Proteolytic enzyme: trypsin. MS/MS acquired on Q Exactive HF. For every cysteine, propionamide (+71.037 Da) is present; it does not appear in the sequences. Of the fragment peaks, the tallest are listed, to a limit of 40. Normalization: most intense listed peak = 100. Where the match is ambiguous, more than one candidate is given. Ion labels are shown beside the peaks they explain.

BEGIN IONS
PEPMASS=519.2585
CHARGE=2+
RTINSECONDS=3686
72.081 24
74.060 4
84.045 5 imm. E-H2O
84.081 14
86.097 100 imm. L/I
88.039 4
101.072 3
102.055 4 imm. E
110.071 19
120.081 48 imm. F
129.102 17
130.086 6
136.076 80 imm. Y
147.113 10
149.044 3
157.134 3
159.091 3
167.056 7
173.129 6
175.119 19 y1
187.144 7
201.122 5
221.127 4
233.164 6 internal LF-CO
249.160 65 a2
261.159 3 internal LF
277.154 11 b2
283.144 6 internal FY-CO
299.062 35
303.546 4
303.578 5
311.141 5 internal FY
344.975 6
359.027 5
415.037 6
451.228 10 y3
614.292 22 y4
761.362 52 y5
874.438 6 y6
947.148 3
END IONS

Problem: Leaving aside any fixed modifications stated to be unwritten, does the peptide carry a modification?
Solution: No modification to report.

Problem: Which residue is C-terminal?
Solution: Arginine, symbol R.

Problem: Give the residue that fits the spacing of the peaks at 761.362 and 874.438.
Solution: The peaks are 113.076 apart, matching leucine or isoleucine (L/I) with residue mass 113.084.

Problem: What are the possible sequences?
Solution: {"YLFYFER": "high, 98%"}

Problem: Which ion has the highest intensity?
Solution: That's imm. L/I at m/z 86.097, in other words the immonium ion of leucine or isoleucine.